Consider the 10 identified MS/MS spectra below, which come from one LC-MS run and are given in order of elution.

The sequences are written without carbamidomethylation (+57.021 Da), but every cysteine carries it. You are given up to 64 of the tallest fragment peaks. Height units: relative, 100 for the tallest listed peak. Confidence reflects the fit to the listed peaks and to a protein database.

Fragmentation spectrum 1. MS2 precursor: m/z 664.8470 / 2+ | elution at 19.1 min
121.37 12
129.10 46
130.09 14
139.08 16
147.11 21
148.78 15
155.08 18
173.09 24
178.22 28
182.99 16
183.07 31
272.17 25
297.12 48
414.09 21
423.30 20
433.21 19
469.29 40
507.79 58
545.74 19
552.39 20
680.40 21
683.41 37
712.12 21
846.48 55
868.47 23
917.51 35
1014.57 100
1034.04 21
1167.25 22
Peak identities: 147.11 [y(1)+ +K], 469.29 [y(4)+ +HGK], 683.41 [y(6)+ +TI], 846.48 [y(7)+ +Y], 917.51 [y(8)+ +A], 1014.57 [y(9)+ +P], 507.79 [y(9)++], 129.10 [y(1)-H2O+], 130.09 [y(1)-NH3+], 183.07 [b(2)-H2O+], 297.12 [b(3)-H2O+], 173.09 [a(2)+], 433.21 [PAYT internal]
Possible sequences:
* EANPAYTIHGKK, 99%
Error: -6.8 ppm | From protein: Oxidoreductase domain protein (Fjoh_1166, A5FKS2) | Neutral mass: 1327.679 Da

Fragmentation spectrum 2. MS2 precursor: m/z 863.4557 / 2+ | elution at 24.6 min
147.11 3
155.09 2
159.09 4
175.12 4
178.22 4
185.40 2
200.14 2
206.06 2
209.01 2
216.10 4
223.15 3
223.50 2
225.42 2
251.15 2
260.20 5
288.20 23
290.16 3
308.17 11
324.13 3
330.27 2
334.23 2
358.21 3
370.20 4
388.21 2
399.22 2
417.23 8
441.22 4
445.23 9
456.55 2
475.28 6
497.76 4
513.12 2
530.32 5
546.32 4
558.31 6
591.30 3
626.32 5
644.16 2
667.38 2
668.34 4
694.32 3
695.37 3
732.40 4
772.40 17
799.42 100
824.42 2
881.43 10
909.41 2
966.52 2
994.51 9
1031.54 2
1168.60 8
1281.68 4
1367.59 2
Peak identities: 147.11 [y(1)+ +K], 260.20 [y(2)+ +I], 475.28 [y(4)+ +TN], 546.32 [y(5)+ +A], 732.40 [y(6)+ +W], 1031.54 [y(9)+ +GEI], 1168.60 [y(10)+ +H], 1281.68 [y(11)+ +I], 308.17 [b(3)+ +LGH], 445.23 [b(4)+ +H], 558.31 [b(5)+ +I], 695.37 [b(6)+ +H], 881.43 [b(8)+ +GE], 441.22 [b(8)++], 994.51 [b(9)+ +I], 497.76 [b(9)++], 626.32 [b(11)++ +WA], 290.16 [b(3)-H2O+], 417.23 [a(4)+], 530.32 [a(5)+], 667.38 [a(6)+], 966.52 [a(9)+], 324.13 [HGE internal], 388.21 [HHI internal], 159.09 [imm. W]
Possible sequences:
* LGHHIHGEIWATNIK, 99%
Error: -8.2 ppm | From protein: Uncharacterized protein (Fjoh_1028, A5FL55) | Neutral mass: 1724.897 Da

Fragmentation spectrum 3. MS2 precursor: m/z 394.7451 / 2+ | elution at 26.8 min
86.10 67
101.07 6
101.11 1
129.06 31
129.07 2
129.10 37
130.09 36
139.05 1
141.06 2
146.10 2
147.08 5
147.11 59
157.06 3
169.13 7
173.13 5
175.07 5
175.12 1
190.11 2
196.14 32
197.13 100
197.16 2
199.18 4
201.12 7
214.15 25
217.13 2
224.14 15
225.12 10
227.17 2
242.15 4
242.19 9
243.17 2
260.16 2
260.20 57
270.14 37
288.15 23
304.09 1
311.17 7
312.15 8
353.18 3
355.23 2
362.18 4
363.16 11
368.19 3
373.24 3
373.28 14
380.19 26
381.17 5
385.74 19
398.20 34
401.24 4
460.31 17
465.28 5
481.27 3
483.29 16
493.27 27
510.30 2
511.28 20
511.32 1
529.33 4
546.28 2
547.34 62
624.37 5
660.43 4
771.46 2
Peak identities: 147.11 [y(1)+ +K], 260.20 [y(2)+ +L], 373.28 [y(3)+ +I], 460.31 [y(4)+ +S], 547.34 [y(5)+ +S], 660.43 [y(6)+ +I], 242.15 [b(2)+ +QI], 129.10 [y(1)-H2O+], 130.09 [y(1)-NH3+], 242.19 [y(2)-H2O+], 243.17 [y(2)-NH3+], 529.33 [y(5)-H2O+], 224.14 [b(2)-H2O+], 225.12 [b(2)-NH3+], 311.17 [b(3)-H2O+], 312.15 [b(3)-NH3+], 398.20 [b(4)-H2O+], 511.28 [b(5)-H2O+], 624.37 [b(6)-H2O+], 101.07 [a(1)+], 214.15 [a(2)+], 385.74 [prec-H2O++], 147.08 [SS-CO internal], 157.06 [SS-H2O internal], 173.13 [IS-CO internal], 175.07 [SS internal], 199.18 [IL-CO internal], 201.12 [IS internal], 227.17 [IL internal], 270.14 [ISS-H2O internal], 288.15 [ISS internal], 401.24 [ISSI internal], 86.10 [imm. L/I], 101.11 [imm. K]
Possible sequences:
* QISSILK, 99%
Error: -6.0 ppm | From protein: HTH cro/C1-type domain-containing protein (Fjoh_1876, A5FIQ7) | Neutral mass: 787.476 Da

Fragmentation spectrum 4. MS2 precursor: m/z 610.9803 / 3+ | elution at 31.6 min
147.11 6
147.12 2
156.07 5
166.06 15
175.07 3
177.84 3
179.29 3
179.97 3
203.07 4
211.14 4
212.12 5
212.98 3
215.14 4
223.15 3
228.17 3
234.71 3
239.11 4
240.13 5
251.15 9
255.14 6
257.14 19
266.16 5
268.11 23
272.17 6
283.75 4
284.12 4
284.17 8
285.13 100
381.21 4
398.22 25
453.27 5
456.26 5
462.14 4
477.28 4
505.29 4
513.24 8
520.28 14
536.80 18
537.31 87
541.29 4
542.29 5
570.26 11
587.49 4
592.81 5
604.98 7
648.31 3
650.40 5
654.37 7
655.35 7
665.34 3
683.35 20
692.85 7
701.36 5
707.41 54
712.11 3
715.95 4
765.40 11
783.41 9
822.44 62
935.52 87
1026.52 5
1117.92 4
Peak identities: 147.11 [y(1)+ +K], 284.17 [y(2)+ +H], 541.29 [y(4)+ +WA], 654.37 [y(5)+ +L], 783.41 [y(6)+ +E], 456.26 [y(7)++ +K], 1026.52 [y(8)+ +D], 701.36 [y(11)++ +EFV], 765.40 [y(12)++ +K], 203.07 [b(2)+ +DS], 266.16 [y(2)-H2O+], 692.85 [y(11)-NH3++], 284.12 [b(3)-H2O+], 175.07 [a(2)+], 604.98 [prec-H2O+++]
Possible sequences:
* DSVKEFVDKELWAHK, 90%
Error: -6.6 ppm | From protein: Acyl-CoA dehydrogenase domain protein (Fjoh_4756, A5FAM0) | Neutral mass: 1829.919 Da
Another precursor seems to contribute: FHLDGIPPAPR (2+), giving 272.17 [y(2)+], 285.13 [b(2)+], 398.22 [b(3)+], 513.24 [b(4)+], 537.31 [y(5)+], 570.26 [b(5)+], 650.40 [y(6)+], 683.35 [b(6)+], 707.41 [y(7)+], 822.44 [y(8)+], 935.52 [y(9)+]

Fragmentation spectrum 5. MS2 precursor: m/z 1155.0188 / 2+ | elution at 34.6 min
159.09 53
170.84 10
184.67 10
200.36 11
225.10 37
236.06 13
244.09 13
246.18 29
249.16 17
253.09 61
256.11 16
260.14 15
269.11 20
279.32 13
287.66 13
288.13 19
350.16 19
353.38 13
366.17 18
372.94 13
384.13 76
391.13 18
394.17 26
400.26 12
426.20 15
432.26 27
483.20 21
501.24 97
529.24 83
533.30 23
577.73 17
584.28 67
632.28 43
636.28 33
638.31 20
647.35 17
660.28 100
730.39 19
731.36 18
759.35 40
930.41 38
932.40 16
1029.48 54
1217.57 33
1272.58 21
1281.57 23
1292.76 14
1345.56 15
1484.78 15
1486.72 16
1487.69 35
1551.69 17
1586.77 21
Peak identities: 246.18 [y(2)+ +VK], 432.26 [y(3)+ +W], 533.30 [y(4)+ +T], 647.35 [y(5)+ +N], 529.24 [b(4)+], 660.28 [b(5)+ +M], 759.35 [b(6)+ +V], 930.41 [b(8)+ +GN], 1029.48 [b(9)+ +V], 1272.58 [b(11)+ +GW], 730.39 [y(6)-CH4SO+], 249.16 [a(2)+], 501.24 [a(4)+], 632.28 [a(5)+], 288.13 [MVG internal], 366.17 [IDH internal], 384.13 [DHM internal], 391.13 [NEM(+15.99) internal], 483.20 [DHMV internal], 159.09 [imm. W]
Possible sequences:
* YIDHMVGNVGWNEM(+15.99)NTWVK, 99%
Error: -7.6 ppm | From protein: 4-hydroxyphenylpyruvate dioxygenase (Fjoh_0729, A5FM06) | Neutral mass: 2308.023 Da

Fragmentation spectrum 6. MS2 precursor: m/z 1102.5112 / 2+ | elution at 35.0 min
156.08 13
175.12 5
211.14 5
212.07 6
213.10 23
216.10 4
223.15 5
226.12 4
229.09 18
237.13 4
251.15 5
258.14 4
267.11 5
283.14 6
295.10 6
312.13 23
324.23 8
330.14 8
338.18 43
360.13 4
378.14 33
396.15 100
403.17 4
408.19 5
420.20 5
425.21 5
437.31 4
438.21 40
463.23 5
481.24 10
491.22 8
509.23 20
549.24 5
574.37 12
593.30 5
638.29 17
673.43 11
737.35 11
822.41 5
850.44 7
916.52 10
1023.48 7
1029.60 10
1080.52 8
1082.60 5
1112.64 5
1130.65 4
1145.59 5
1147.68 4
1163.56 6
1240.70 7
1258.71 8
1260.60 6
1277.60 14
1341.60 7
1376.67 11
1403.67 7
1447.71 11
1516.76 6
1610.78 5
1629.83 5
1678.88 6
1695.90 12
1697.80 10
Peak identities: 175.12 [y(1)+ +R], 338.18 [y(2)+ +Y], 638.29 [y(6)+], 737.35 [y(7)+ +V], 850.44 [y(8)+ +I], 1080.52 [y(10)+ +TE], 1341.60 [y(12)+ +NM(+15.99)], 229.09 [b(2)+ +NN], 330.14 [b(3)+ +T], 1163.56 [y(11)-CH4SO+], 1277.60 [y(12)-CH4SO+], 1376.67 [y(13)-CH4SO+], 1447.71 [y(14)-CH4SO+], 1610.78 [y(15)-CH4SO+], 1697.80 [y(16)-CH4SO+], 212.07 [b(2)-NH3+], 312.13 [b(3)-H2O+], 425.21 [b(4)-H2O+], 1403.67 [b(13)-CH4SO+]
Possible sequences:
* NNTISYAVNM(+15.99)TEIVGAGDYR, 90%
Error: -6.2 ppm | From protein: Peptidase family M16 domain protein (Fjoh_2253, A5FHP1) | Neutral mass: 2203.008 Da

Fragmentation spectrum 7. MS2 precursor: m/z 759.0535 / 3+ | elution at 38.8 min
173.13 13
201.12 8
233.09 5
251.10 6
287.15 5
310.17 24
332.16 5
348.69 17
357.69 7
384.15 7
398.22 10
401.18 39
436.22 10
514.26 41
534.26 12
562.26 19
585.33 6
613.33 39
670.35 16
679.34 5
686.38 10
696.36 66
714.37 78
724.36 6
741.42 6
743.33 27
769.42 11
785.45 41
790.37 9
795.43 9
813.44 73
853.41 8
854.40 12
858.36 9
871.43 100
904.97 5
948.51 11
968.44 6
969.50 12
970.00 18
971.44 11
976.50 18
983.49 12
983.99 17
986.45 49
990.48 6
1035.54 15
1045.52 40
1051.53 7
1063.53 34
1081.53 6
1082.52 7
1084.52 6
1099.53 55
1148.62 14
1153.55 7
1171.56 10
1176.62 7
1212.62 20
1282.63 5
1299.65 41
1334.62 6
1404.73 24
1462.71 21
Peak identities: 310.17 [y(2)+ +YK], 724.36 [y(5)+ +REE], 871.43 [y(6)+ +F], 436.22 [y(6)++], 986.45 [y(7)+ +D], 1099.53 [y(8)+ +L], 1212.62 [y(9)+ +I], 1299.65 [y(10)+ +S], 1462.71 [y(11)+ +Y], 401.18 [b(3)+ +RED], 514.26 [b(4)+ +I], 613.33 [b(5)+ +V], 714.37 [b(6)+ +T], 357.69 [b(6)++], 813.44 [b(7)+ +V], 976.50 [b(8)+ +Y], 1063.53 [b(9)+ +S], 1176.62 [b(10)+ +I], 1404.73 [b(12)+ +LD], 983.49 [b(16)++], 853.41 [y(6)-H2O+], 854.40 [y(6)-NH3+], 968.44 [y(7)-H2O+], 1081.53 [y(8)-H2O+], 1082.52 [y(8)-NH3+], 1282.63 [y(10)-NH3+], 384.15 [b(3)-NH3+], 696.36 [b(6)-H2O+], 348.69 [b(6)-H2O++], 795.43 [b(7)-H2O+], 398.22 [b(7)-H2O++], 1045.52 [b(9)-H2O+], 585.33 [a(5)+], 686.38 [a(6)+], 785.45 [a(7)+], 948.51 [a(8)+], 1035.54 [a(9)+], 1148.62 [a(10)+], 173.13 [VT-CO internal], 201.12 [VT internal], 233.09 [YS-H2O internal], 251.10 [YS internal], 562.26 [FREE internal], 983.99 [b(16)++ iso1]
Possible sequences:
* REDIVTVYSILDFREEYK, 99%
Error: -6.4 ppm | From protein: Polysaccharide export protein (Fjoh_0353, A5FN31) | Neutral mass: 2274.139 Da

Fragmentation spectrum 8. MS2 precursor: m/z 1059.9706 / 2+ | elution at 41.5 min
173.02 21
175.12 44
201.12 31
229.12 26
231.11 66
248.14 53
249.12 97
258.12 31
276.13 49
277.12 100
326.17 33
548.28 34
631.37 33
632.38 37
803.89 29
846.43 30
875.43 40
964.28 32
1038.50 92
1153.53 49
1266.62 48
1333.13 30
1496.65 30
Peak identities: 175.12 [y(1)+ +R], 631.37 [y(5)+], 875.43 [y(7)+ +ED], 1038.50 [y(8)+ +Y], 1153.53 [y(9)+ +D], 1266.62 [y(10)+ +L], 277.12 [b(2)+ +EF], 249.12 [a(2)+], 201.12 [DL-CO internal], 229.12 [DL internal]
Possible sequences:
* EFFEANDLDYEDETIIR, 90%
Error: -7.7 ppm | From protein: DNA repair protein RecN (Fjoh_3465, A5FE92) | Neutral mass: 2117.927 Da

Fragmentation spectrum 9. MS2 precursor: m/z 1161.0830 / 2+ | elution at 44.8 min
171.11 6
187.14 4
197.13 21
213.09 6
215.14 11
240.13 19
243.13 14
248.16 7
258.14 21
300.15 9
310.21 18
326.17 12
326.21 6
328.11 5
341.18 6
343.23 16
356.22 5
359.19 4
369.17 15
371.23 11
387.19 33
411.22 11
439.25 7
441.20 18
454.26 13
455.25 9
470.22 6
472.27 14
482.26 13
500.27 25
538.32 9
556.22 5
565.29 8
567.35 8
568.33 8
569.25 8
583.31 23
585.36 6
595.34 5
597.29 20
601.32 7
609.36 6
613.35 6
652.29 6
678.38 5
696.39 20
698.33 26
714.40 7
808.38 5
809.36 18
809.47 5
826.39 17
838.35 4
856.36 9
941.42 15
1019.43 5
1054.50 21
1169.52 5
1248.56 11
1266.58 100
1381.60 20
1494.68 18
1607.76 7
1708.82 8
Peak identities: 248.16 [y(2)+ +TK], 411.22 [y(3)+ +Y], 597.29 [y(5)+ +GE], 698.33 [y(6)+ +T], 826.39 [y(7)+ +Q], 941.42 [y(8)+ +D], 1054.50 [y(9)+ +L], 1169.52 [y(10)+ +D], 1266.58 [y(11)+ +P], 1381.60 [y(12)+ +D], 1494.68 [y(13)+ +L], 1607.76 [y(14)+ +I], 1708.82 [y(15)+ +T], 258.14 [b(3)+ +LSG], 371.23 [b(4)+ +L], 500.27 [b(5)+ +E], 613.35 [b(6)+ +I], 714.40 [b(7)+ +T], 808.38 [y(7)-H2O+], 809.36 [y(7)-NH3+], 1248.56 [y(11)-H2O+], 240.13 [b(3)-H2O+], 482.26 [b(5)-H2O+], 595.34 [b(6)-H2O+], 696.39 [b(7)-H2O+], 809.47 [b(8)-H2O+], 343.23 [a(4)+], 472.27 [a(5)+], 585.36 [a(6)+], 171.11 [GL internal], 187.14 [IT-CO internal], 197.13 [IT-H2O internal], 213.09 [DP internal], 215.14 [IT internal], 243.13 [LE internal], 300.15 [GLE internal], 326.17 [LDP internal], 328.11 [DPD internal], 356.22 [LEI internal], 387.19 [SGLE internal], 439.25 [ILDP internal], 441.20 [LDPD internal], 569.25 [PDLDQ internal]
Possible sequences:
* LSGLEITILDPDLDQTGEYTK, 99%
Error: -7.4 ppm | From protein: Arginase/agmatinase/formiminoglutamase (Fjoh_4687, A5FAT5) | Neutral mass: 2320.151 Da

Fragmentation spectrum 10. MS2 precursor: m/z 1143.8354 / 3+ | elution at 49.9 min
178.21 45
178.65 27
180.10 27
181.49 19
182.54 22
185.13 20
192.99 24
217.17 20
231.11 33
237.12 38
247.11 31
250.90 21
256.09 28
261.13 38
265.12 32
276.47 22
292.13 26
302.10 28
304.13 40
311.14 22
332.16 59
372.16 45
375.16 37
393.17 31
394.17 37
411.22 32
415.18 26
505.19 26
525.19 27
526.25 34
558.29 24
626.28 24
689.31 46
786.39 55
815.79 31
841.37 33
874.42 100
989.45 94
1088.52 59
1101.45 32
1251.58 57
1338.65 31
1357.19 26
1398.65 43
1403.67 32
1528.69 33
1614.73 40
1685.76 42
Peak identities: 411.22 [y(3)+ +YTK], 526.25 [y(4)+ +D], 689.31 [y(5)+ +Y], 874.42 [y(7)+ +GK], 989.45 [y(8)+ +D], 1088.52 [y(9)+ +V], 1251.58 [y(10)+ +Y], 1614.73 [y(13)+ +SEF], 1685.76 [y(14)+ +A], 292.13 [b(3)+ +AGY], 393.17 [b(4)+ +T], 1101.45 [b(10)+], 1398.65 [b(13)+ +IAL], 375.16 [b(4)-H2O+], 302.10 [GDE internal], 332.16 [M(+15.99)IA internal], 415.18 [GDEI internal], 505.19 [DEIM(+15.99) internal]
Possible sequences:
* AGYTFGDEIM(+15.99)IALDCAASEFYVDGKYDYTK, 90%
Error: -7.6 ppm | From protein: Enolase (eno, A5FN12) | Neutral mass: 3428.484 Da

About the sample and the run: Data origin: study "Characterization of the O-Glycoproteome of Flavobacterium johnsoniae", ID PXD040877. In terms of species, the sample is from Flavobacterium johnsoniae UW101. Sample details: strain: UW101; material: soluble fraction; extract: SDS-PAGE gel bands, trypsin digest. Digestion protease: trypsin. For these measurements the instrument was Orbitrap Fusion Lumos.